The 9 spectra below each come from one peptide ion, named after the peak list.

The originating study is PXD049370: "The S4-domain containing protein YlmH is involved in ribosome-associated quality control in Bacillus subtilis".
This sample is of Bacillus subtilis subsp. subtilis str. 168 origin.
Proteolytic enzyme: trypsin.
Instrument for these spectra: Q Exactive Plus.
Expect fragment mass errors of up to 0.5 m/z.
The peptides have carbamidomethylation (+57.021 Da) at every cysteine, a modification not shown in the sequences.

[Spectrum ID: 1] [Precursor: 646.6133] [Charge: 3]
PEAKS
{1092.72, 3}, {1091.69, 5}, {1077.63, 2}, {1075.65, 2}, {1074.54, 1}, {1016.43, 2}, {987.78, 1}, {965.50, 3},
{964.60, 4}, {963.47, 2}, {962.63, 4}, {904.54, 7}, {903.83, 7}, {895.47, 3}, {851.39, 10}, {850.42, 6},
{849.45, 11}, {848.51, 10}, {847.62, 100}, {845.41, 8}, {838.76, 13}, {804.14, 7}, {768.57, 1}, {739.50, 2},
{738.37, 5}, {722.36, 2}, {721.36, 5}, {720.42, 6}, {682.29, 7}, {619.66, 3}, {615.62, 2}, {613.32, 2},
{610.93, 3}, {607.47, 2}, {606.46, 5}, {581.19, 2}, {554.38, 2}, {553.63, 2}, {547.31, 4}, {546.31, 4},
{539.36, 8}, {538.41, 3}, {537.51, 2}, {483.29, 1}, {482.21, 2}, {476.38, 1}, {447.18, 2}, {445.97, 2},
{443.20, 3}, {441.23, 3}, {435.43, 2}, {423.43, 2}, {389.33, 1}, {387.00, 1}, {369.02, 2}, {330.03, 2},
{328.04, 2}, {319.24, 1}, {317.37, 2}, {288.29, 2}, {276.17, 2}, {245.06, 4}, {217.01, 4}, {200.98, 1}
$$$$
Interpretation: MLSADKGDFQYTM[Oxidation]DGDK [high, 99%]
PTMs: oxidation on M13; Monoisotopic mass: 1936.8183 Da; Mass error: -0.1 ppm; Explained intensity: 42%; Backbone bonds with an ion: 6 of 16; Measured neutral mass: 1936.818 Da
Assignments: 547.31 [b(10)++]; 581.19 [y(5)]; 682.29 [y(6)]; 804.14 [y(14)++]; 845.41 [y(7)]; 847.62 [y(15)++]; 903.83 [y(16)++]

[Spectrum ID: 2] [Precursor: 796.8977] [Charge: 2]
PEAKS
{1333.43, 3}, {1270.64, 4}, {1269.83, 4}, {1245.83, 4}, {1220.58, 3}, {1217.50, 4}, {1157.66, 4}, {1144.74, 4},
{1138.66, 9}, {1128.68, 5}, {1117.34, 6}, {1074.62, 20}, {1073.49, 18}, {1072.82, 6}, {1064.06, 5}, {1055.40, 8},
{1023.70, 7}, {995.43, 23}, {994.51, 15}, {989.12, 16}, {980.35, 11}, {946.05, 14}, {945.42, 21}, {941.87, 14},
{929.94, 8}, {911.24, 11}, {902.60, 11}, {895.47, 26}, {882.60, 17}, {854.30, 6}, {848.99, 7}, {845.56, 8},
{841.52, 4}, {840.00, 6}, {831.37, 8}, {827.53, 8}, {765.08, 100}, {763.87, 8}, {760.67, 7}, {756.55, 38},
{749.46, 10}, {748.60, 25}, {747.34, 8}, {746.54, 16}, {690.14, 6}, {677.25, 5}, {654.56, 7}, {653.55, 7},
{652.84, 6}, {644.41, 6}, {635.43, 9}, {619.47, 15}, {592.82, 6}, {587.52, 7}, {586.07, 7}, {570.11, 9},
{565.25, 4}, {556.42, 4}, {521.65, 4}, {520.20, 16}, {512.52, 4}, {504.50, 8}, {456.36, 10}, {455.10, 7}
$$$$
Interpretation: [Gln->pyro-Glu]-QEDVDKFLDM[Oxidation]IIK [high, 99%]
PTMs: cyclisation to pyroglutamate on the N-terminus and oxidation on M10; Monoisotopic mass: 1591.7804 Da; Mass error: +0.3 ppm; Explained intensity: 24%; Backbone bonds with an ion: 8 of 12; Measured neutral mass: 1591.781 Da
Assignments: 455.10 [b(4)]; 512.52 [y(8)++]; 520.20 [y(4)]; 570.11 [b(5) or y(9)++]; 619.47 [y(10)++]; 635.43 [y(5)]; 748.60 [y(6)]; 749.46 [y(6) M+1]; 845.56 [b(7)]; 895.47 [y(7)]; 1023.70 [y(8)]; 1055.40 [b(9)-H2O]; 1073.49 [b(9)]; 1138.66 [y(9)]; 1333.43 [b(11)]

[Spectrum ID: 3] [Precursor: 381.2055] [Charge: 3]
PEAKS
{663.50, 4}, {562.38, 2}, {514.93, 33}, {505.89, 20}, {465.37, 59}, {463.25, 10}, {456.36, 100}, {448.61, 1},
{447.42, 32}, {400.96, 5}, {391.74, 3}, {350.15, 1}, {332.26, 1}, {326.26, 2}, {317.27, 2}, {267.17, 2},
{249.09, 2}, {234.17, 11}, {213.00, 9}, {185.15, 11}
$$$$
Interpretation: LVEHTVGQMK [high, 99%]
PTMs: none; Monoisotopic mass: 1140.5961 Da; Mass error: -1.3 ppm; Explained intensity: 82%; Backbone bonds with an ion: 5 of 9; Measured neutral mass: 1140.595 Da
Assignments: 185.15 [a(2)]; 213.00 [b(2)]; 391.74 [y(7)-H2O++]; 400.96 [y(7)++]; 456.36 [y(8)-H2O++]; 463.25 [y(4)]; 465.37 [y(8)++]; 505.89 [y(9)-H2O++]; 514.93 [y(9)++]; 663.50 [y(6)]

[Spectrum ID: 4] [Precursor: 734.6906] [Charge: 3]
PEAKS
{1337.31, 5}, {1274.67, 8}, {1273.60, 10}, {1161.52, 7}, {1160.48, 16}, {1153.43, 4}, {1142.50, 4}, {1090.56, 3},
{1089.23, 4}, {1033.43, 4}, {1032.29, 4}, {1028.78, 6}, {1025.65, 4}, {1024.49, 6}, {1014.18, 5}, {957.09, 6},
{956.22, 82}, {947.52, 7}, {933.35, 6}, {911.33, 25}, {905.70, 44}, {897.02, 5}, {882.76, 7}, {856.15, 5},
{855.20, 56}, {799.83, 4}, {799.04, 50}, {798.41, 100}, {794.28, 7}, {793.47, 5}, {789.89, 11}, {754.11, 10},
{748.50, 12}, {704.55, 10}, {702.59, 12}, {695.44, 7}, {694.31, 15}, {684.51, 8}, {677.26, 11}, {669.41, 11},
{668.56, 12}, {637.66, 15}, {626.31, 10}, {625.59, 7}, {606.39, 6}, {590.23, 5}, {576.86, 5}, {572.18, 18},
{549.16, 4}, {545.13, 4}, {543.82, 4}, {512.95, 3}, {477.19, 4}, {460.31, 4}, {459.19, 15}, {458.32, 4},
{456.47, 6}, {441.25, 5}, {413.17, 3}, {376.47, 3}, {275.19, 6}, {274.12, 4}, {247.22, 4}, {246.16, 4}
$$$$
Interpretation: QYTTLNDDVGAIYAASEDKK [high, 99%]
PTMs: none; Monoisotopic mass: 2201.0488 Da; Mass error: +0.5 ppm; Explained intensity: 63%; Backbone bonds with an ion: 12 of 19; Measured neutral mass: 2201.050 Da
Assignments: 274.12 [b(2)-H2O]; 275.19 [y(2)]; 477.19 [b(4)-NH3]; 576.86 [y(11)++]; 606.39 [y(5)]; 626.31 [y(12)++]; 677.26 [y(6)]; 748.50 [y(7)]; 798.41 [y(15)++]; 799.04 [b(15)++]; 855.20 [y(16)++]; 905.70 [y(17)++]; 911.33 [y(8)]; 933.35 [b(8)-H2O]; 956.22 [y(18)++]; 1024.49 [y(9)]; 1025.65 [y(9) M+1]; 1033.43 [b(9)-NH3]; 1160.48 [b(11)-H2O]; 1161.52 [b(11)-H2O M+1]; 1273.60 [b(12)-H2O]; 1274.67 [b(12)-H2O M+1]

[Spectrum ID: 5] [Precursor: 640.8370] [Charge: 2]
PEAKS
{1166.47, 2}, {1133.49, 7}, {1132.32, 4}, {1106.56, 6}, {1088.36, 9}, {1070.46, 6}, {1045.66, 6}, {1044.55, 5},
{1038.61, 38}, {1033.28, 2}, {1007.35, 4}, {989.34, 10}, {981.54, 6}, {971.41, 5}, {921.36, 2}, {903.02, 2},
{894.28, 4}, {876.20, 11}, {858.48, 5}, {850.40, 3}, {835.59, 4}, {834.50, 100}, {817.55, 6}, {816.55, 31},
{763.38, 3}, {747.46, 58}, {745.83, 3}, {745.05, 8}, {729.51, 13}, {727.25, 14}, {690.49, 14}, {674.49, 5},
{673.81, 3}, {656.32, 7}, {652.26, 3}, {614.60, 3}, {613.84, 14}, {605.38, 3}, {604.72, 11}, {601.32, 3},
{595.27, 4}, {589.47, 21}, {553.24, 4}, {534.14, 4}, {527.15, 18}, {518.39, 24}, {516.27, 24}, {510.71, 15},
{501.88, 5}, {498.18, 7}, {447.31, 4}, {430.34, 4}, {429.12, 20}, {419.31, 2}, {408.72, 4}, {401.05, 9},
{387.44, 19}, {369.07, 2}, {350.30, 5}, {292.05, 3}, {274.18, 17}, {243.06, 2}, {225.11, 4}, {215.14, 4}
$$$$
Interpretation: EIGFSGTAMIVR [high, 99%]
PTMs: none; Monoisotopic mass: 1279.6595 Da; Mass error: -0.0 ppm; Explained intensity: 59%; Backbone bonds with an ion: 10 of 11; Measured neutral mass: 1279.659 Da
Assignments: 215.14 [a(2)]; 225.11 [b(2)-H2O]; 243.06 [b(2)]; 274.18 [y(2)]; 387.44 [y(3)]; 419.31 [a(4)]; 447.31 [b(4)]; 516.27 [b(5)-H2O]; 518.39 [y(4)]; 589.47 [y(5)]; 674.49 [b(7)-H2O]; 690.49 [y(6)]; 729.51 [y(7)-H2O]; 747.46 [y(7)]; 763.38 [b(8)]; 816.55 [y(8)-H2O]; 834.50 [y(8)]; 835.59 [y(8) M+1]; 981.54 [y(9)]; 1038.61 [y(10)]; 1106.56 [b(11)]

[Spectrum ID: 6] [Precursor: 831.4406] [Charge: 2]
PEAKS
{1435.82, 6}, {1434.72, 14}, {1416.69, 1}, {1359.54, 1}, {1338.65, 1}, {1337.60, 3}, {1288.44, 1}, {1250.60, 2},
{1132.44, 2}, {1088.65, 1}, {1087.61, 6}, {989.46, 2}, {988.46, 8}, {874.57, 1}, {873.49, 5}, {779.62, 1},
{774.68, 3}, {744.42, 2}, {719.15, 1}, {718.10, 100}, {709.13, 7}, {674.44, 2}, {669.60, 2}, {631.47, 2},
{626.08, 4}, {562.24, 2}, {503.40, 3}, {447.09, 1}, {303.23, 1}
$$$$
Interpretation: NLPSYVDELKAEGVK [high, 99%]
PTMs: none; Monoisotopic mass: 1660.8672 Da; Mass error: -0.3 ppm; Explained intensity: 89%; Backbone bonds with an ion: 11 of 14; Measured neutral mass: 1660.867 Da
Assignments: 303.23 [y(3)]; 503.40 [y(5)]; 626.08 [y(11)++]; 631.47 [y(6)]; 674.44 [b(6)]; 718.10 [y(13)++]; 744.42 [y(7)]; 774.68 [y(14)++]; 873.49 [y(8)]; 874.57 [y(8) M+1]; 988.46 [y(9)]; 989.46 [y(9) M+1]; 1087.61 [y(10)]; 1088.65 [y(10) M+1]; 1250.60 [y(11)]; 1337.60 [y(12)]; 1338.65 [y(12) M+1]; 1434.72 [y(13)]; 1435.82 [y(13) M+1]

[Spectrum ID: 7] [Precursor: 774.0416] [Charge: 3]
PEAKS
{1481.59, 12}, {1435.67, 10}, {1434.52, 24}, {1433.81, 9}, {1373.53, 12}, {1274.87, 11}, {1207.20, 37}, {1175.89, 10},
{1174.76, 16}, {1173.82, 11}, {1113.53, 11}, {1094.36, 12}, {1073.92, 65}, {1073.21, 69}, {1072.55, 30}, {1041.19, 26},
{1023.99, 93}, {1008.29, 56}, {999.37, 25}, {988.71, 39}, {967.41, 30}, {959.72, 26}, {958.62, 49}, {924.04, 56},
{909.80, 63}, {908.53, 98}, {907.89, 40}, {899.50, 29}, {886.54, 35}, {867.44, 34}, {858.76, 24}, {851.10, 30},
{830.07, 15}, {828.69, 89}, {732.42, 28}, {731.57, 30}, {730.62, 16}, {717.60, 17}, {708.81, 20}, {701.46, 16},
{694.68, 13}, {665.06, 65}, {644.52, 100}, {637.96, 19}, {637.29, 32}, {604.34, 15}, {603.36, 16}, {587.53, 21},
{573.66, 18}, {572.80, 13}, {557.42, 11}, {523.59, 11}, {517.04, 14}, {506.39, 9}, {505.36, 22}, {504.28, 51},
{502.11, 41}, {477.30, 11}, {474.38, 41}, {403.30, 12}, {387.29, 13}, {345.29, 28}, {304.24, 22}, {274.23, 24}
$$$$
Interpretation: [Gln->pyro-Glu]-QQFDYNEDAIQVLEGLEAVR [high, 99%]
PTMs: cyclisation to pyroglutamate on the N-terminus; Monoisotopic mass: 2319.1019 Da; Mass error: +0.5 ppm; Explained intensity: 56%; Backbone bonds with an ion: 14 of 19; Measured neutral mass: 2319.103 Da
Assignments: 274.23 [y(2)]; 345.29 [y(3)]; 387.29 [b(3) or y(7)++]; 474.38 [y(4)]; 502.11 [b(4)]; 557.42 [y(10)++]; 587.53 [y(5)]; 644.52 [y(6)]; 665.06 [b(5)]; 708.81 [b(12)-H2O++]; 717.60 [b(12)++]; 828.69 [y(15)++]; 830.07 [b(14)-H2O++]; 867.44 [b(15)++]; 886.54 [y(8)]; 908.53 [b(7)]; 909.80 [y(16)++]; 924.04 [b(16)++]; 967.41 [y(17)++]; 988.71 [b(17)++]; 1023.99 [b(18)++]; 1041.19 [y(18)++]; 1073.92 [b(19)++]; 1094.36 [b(9)]; 1113.53 [y(10)]; 1434.52 [b(12)]; 1435.67 [b(12) M+1]

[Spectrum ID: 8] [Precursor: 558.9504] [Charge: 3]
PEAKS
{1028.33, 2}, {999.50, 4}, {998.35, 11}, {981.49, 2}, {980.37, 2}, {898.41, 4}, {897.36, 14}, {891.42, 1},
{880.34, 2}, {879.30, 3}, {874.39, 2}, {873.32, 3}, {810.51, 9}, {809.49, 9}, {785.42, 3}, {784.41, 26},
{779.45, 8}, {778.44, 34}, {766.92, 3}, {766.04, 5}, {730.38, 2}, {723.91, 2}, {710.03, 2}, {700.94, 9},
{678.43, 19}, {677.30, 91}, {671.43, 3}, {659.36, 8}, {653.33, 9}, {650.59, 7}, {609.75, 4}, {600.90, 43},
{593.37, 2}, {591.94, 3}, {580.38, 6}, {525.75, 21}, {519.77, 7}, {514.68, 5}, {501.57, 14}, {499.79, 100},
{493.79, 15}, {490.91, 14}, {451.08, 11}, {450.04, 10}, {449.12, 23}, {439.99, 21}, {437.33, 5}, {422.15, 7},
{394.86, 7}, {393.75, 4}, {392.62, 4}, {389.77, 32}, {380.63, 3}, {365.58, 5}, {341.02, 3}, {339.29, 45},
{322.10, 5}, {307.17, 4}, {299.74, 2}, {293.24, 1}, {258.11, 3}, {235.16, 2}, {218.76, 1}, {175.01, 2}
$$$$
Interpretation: QQTVVDLLTPEEM[Oxidation]R [high, 99%]
PTMs: oxidation on M13; Monoisotopic mass: 1673.8294 Da; Mass error: -0.0 ppm; Explained intensity: 73%; Backbone bonds with an ion: 9 of 13; Measured neutral mass: 1673.829 Da
Assignments: 175.01 [y(1)]; 322.10 [y(2)]; 339.29 [y(5)++]; 341.02 [b(3)-NH3]; 389.77 [y(6)++]; 392.62 [b(7)++]; 449.12 [b(8)++]; 451.08 [y(3)]; 490.91 [b(9)-H2O++]; 493.79 [y(8)-H2O++]; 499.79 [b(9)++]; 600.90 [y(10)-H2O++]; 609.75 [y(10)++]; 653.33 [b(6)-H2O]; 659.36 [y(11)++]; 671.43 [b(6)]; 677.30 [y(5) or b(12)++]; 700.94 [y(12)-H2O++]; 778.44 [y(6)]; 779.45 [y(6) M+1]; 784.41 [b(7)]; 785.42 [b(7) M+1]; 873.32 [y(7)-H2O]; 874.39 [y(7)-H2O M+1]; 891.42 [y(7)]; 897.36 [b(8)]; 898.41 [b(8) M+1]; 981.49 [b(9)-NH3]; 998.35 [b(9)]; 999.50 [b(9) M+1]

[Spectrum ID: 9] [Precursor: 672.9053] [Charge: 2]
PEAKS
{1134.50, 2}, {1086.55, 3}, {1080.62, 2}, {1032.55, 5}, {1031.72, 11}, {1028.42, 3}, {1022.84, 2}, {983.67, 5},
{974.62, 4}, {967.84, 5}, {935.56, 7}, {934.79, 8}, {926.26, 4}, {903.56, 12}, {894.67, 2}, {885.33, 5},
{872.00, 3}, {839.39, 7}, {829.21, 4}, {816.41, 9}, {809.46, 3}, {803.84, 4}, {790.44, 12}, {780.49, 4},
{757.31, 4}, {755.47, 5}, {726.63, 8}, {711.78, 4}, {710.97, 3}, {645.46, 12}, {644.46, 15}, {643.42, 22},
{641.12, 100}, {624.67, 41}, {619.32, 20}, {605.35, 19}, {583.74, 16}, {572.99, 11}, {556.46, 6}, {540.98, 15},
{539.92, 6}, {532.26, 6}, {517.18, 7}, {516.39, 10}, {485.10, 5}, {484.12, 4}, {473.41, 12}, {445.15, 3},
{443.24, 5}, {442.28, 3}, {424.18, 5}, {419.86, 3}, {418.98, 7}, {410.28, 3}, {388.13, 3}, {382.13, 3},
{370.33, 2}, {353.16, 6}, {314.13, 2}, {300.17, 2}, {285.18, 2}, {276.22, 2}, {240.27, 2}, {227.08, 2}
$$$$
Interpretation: SLLGALM[Oxidation]GIGLKR [high, 99%]
PTMs: oxidation on M7; Monoisotopic mass: 1343.7959 Da; Mass error: +0.1 ppm; Explained intensity: 22%; Backbone bonds with an ion: 7 of 12; Measured neutral mass: 1343.796 Da
Assignments: 285.18 [y(2)-H2O]; 314.13 [b(3)]; 353.16 [b(4)-H2O]; 424.18 [b(5)-H2O]; 442.28 [b(5)]; 473.41 [y(4)]; 516.39 [y(10)++]; 572.99 [y(11)++]; 643.42 [y(6)]; 790.44 [y(7)]; 903.56 [y(8)]; 974.62 [y(9)]; 1031.72 [y(10)]; 1032.55 [y(10) M+1]